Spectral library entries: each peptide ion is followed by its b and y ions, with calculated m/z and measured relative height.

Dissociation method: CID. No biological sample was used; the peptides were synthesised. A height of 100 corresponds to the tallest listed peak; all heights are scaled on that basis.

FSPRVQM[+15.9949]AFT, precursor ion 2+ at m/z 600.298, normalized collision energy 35
235.11|2 [b2];
267.13|3 [y2];
294.17|1 [b5^2+];
332.16|1 [b3];
338.17|1 [y3];
358.20|1 [b6^2+];
431.72|2 [b7^2+];
467.23|18 [b8^2+];
483.25|14 [y8^2+];
485.21|3 [y4];
488.26|1 [b4];
526.76|43 [y9^2+];
540.77|100 [b9^2+];
587.33|2 [b5];
613.27|1 [y5];
712.33|1 [y6];
715.39|5 [b6];
862.42|5 [b7];
868.43|1 [y7];
933.46|15 [b8];
965.49|5 [y8];
1052.52|1 [y9];
1080.53|2 [b9]

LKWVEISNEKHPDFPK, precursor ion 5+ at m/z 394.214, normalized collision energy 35
121.60|1 [b2^2+];
147.11|3 [y1];
196.12|1 [y3^2+];
214.64|1 [b3^2+];
242.19|4 [b2];
244.17|2 [y2];
247.46|1 [y6^3+];
264.17|1 [b4^2+];
290.16|2 [y7^3+];
302.16|100 [y5^2+];
328.69|9 [b5^2+];
333.17|1 [y8^3+];
370.69|2 [y6^2+];
371.19|7 [y9^3+];
385.23|9 [b6^2+];
391.23|1 [y3];
400.20|9 [y10^3+];
409.90|1 [b10^3+];
428.27|11 [b3];
434.74|3 [y7^2+];
437.89|73 [y11^3+];
480.91|37 [y12^3+];
485.77|1 [b8^2+];
487.93|1 [b12^3+];
499.26|2 [y8^2+];
506.26|4 [y4];
513.93|5 [y13^3+];
526.28|4 [b13^3+];
527.33|7 [b4];
550.29|1 [b9^2+];
556.28|4 [y9^2+];
575.30|4 [b14^3+];
575.96|7 [y14^3+];
599.80|15 [y10^2+];
603.31|4 [y5];
607.65|1 [b15^3+];
614.34|1 [b10^2+];
618.66|1 [y15^3+];
656.34|8 [y11^2+];
656.38|8 [b5];
720.86|1 [y12^2+];
731.40|1 [b12^2+];
740.37|1 [y6];
769.46|2 [b6];
770.39|1 [y13^2+];
788.91|1 [b13^2+];
856.49|1 [b7];
863.43|1 [y14^2+];
868.47|1 [y7];
927.48|1 [y15^2+];
970.54|1 [b8];
997.51|1 [y8];
1099.58|1 [b9]

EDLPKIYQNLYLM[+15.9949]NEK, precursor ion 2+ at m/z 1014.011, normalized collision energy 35
358.16|1 [b3];
390.20|6 [y3];
455.21|1 [b4];
494.26|1 [b8^2+];
537.23|10 [y4];
583.31|3 [b5];
607.82|1 [b10^2+];
650.32|16 [y5];
689.36|1 [b11^2+];
696.39|16 [b6];
722.86|1 [y11^2+];
745.90|1 [b12^2+];
786.91|5 [y12^2+];
813.38|19 [y6];
819.42|2 [b13^2+];
835.43|100 [y13^2+];
876.44|1 [b14^2+];
926.47|8 [y7];
940.96|5 [b15^2+];
949.49|14 [y15^2+];
987.51|8 [b8];
1040.51|14 [y8];
1101.56|2 [b9];
1168.57|16 [y9];
1214.64|8 [b10];
1331.63|56 [y10];
1377.70|9 [b11];
1444.71|23 [y11];
1490.79|8 [b12];
1572.81|4 [y12];
1637.82|4 [b13];
1669.86|4 [y13];
1751.87|1 [b14];
1782.95|1 [y14];
1880.91|1 [b15]

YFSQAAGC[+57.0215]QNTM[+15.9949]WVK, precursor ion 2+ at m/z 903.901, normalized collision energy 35
311.14|4 [b2];
398.17|3 [b3];
432.26|14 [y3];
526.23|5 [b4];
570.25|2 [y9^2+];
579.30|14 [y4];
597.27|13 [b5];
641.29|7 [y11^2+];
668.30|19 [b6];
680.34|12 [y5];
705.32|10 [y12^2+];
725.33|5 [b7];
748.83|31 [y13^2+];
794.39|18 [y6];
822.37|6 [y14^2+];
885.36|6 [b8];
922.45|17 [y7];
1013.41|6 [b9];
1082.48|21 [y8];
1127.46|6 [b10];
1139.50|100 [y9];
1210.53|68 [y10];
1228.51|5 [b11];
1281.57|33 [y11];
1375.54|10 [b12];
1409.63|2 [y12];
1496.66|5 [y13];
1561.62|5 [b13];
1643.73|6 [y14];
1660.69|12 [b14]

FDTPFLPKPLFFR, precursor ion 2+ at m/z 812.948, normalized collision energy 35
263.10|1 [b2];
322.19|1 [y2];
364.15|1 [b3];
404.25|1 [y6^2+];
452.77|2 [y7^2+];
461.20|1 [b4];
469.26|1 [y3];
509.32|4 [y8^2+];
522.28|1 [b9^2+];
582.85|5 [y9^2+];
608.27|2 [b5];
631.38|32 [y10^2+];
652.36|1 [b11^2+];
679.39|14 [y5];
681.90|73 [y11^2+];
721.36|6 [b6];
739.41|2 [y12^2+];
807.49|1 [y6];
818.41|1 [b7];
904.54|100 [y7];
946.50|1 [b8];
1017.62|12 [y8];
1043.56|1 [b9];
1156.64|1 [b10];
1164.69|5 [y9];
1261.75|7 [y10];
1303.71|1 [b11];
1362.79|1 [y11];
1450.78|1 [b12];
1477.82|1 [y12]

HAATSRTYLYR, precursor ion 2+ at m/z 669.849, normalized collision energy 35
209.10|34 [b2];
280.14|7 [b3];
338.18|12 [y2];
358.19|1 [y5^2+];
363.19|14 [b7^2+];
381.19|6 [b4];
436.24|4 [y6^2+];
444.72|12 [b8^2+];
451.27|6 [y3];
468.22|4 [b5];
479.76|8 [y7^2+];
501.26|21 [b9^2+];
530.28|12 [y8^2+];
565.80|31 [y9^2+];
582.79|33 [b10^2+];
601.32|42 [y10^2+];
614.33|24 [y4];
624.32|26 [b6];
715.38|31 [y5];
725.37|15 [b7];
871.48|13 [y6];
888.43|26 [b8];
958.51|8 [y7];
1001.52|30 [b9];
1059.56|5 [y8];
1130.60|14 [y9];
1164.58|100 [b10];
1201.63|2 [y10]

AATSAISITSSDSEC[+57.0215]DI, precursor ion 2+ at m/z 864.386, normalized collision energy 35
244.13|1 [b3];
247.13|1 [y2];
402.20|2 [b5];
407.16|3 [y3];
515.28|19 [b6];
536.20|1 [y4];
602.31|5 [b7];
623.23|3 [y5];
715.40|43 [b8];
738.26|6 [y6];
816.45|13 [b9];
825.29|10 [y7];
903.48|2 [b10];
912.33|26 [y8];
990.51|2 [b11];
1013.37|100 [y9];
1105.54|4 [b12];
1126.46|8 [y10];
1192.57|1 [b13];
1213.49|49 [y11];
1321.61|5 [b14];
1326.57|4 [y12];
1397.61|1 [y13];
1481.64|4 [b15];
1484.64|2 [y14];
1596.67|2 [b16]

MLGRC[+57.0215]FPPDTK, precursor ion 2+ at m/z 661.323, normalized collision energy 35
245.13|3 [b2];
248.16|31 [y2];
279.15|3 [y5^2+];
302.15|1 [b3];
309.65|2 [b5^2+];
363.19|3 [y3];
383.18|1 [b6^2+];
431.71|3 [b7^2+];
432.70|5 [y7^2+];
458.25|4 [b4];
460.24|8 [y4];
480.23|3 [b8^2+];
539.26|20 [y9^2+];
557.29|35 [y5];
588.27|12 [b10^2+];
595.80|8 [y10^2+];
618.29|28 [b5];
704.36|3 [y6];
765.35|45 [b6];
862.41|10 [b7];
864.39|3 [y7];
959.46|2 [b8];
1020.49|1 [y8];
1074.49|100 [b9];
1077.51|7 [y9];
1175.53|14 [b10];
1190.60|1 [y10]

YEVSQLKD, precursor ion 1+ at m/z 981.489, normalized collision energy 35
293.11|22 [b2];
375.22|14 [y3];
392.18|31 [b3];
479.21|7 [b4];
503.28|9 [y4];
590.31|48 [y5];
607.27|37 [b5];
689.38|79 [y6];
720.36|100 [b6];
818.43|4 [y7];
848.45|21 [b7]

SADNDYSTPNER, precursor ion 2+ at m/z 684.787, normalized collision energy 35
274.10|2 [b3];
304.16|1 [y2];
388.15|2 [b4];
418.20|2 [y3];
491.22|1 [y8^2+];
503.17|15 [b5];
515.26|100 [y4];
548.24|1 [y9^2+];
605.75|12 [y10^2+];
616.30|42 [y5];
641.27|2 [y11^2+];
703.34|70 [y6];
753.27|11 [b7];
854.32|24 [b8];
866.40|29 [y7];
951.37|1 [b9];
981.43|11 [y8];
1065.41|1 [b10];
1095.47|6 [y9];
1194.45|3 [b11];
1210.50|4 [y10]

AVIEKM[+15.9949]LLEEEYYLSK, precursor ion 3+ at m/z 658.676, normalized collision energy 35
234.14|7 [y2];
284.20|3 [b3];
337.18|1 [y5^2+];
344.69|1 [b6^2+];
347.23|7 [y3];
401.23|6 [b7^2+];
413.24|3 [b4];
457.77|20 [b8^2+];
466.22|4 [y7^2+];
510.29|18 [y4];
522.29|23 [b9^2+];
530.75|7 [y8^2+];
541.33|1 [b5];
586.82|24 [b10^2+];
587.29|24 [y9^2+];
643.83|2 [y10^2+];
651.34|10 [b11^2+];
673.36|24 [y5];
688.37|2 [b6];
732.87|20 [b12^2+];
781.39|7 [y12^2+];
801.45|14 [b7];
802.40|23 [y6];
814.40|21 [b13^2+];
845.92|20 [y13^2+];
870.94|26 [b14^2+];
902.46|100 [y14^2+];
914.46|26 [b15^2+];
914.54|26 [b8];
931.44|18 [y7];
951.99|1 [y15^2+];
1043.58|8 [b9];
1060.48|23 [y8];
1172.62|1 [b10];
1173.57|3 [y9];
1286.65|1 [y10];
1301.67|1 [b11];
1464.73|1 [b12];
1627.79|1 [b13]

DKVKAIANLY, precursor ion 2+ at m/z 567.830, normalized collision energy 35
182.08|35 [y1];
244.13|4 [b2];
295.17|14 [y2];
328.21|5 [b6^2+];
343.20|5 [b3];
409.21|7 [y3];
446.27|7 [y8^2+];
471.29|7 [b4];
477.29|100 [b9^2+];
480.25|10 [y4];
510.32|15 [y9^2+];
542.33|4 [b5];
593.33|2 [y5];
655.41|12 [b6];
664.37|4 [y6];
726.45|8 [b7];
792.46|5 [y7];
840.49|15 [b8];
891.53|6 [y8];
953.58|45 [b9];
1019.62|1 [y9]

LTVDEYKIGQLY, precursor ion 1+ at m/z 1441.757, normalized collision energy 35
423.22|1 [y3];
429.23|2 [b4];
480.25|1 [y4];
558.28|3 [b5];
593.33|2 [y5];
721.34|31 [b6];
721.42|31 [y6];
849.44|20 [b7];
884.49|17 [y7];
962.52|100 [b8];
1013.53|17 [y8];
1019.54|18 [b9];
1128.56|6 [y9];
1147.60|52 [b10];
1227.63|6 [y10];
1260.68|99 [b11];
1328.67|2 [y11]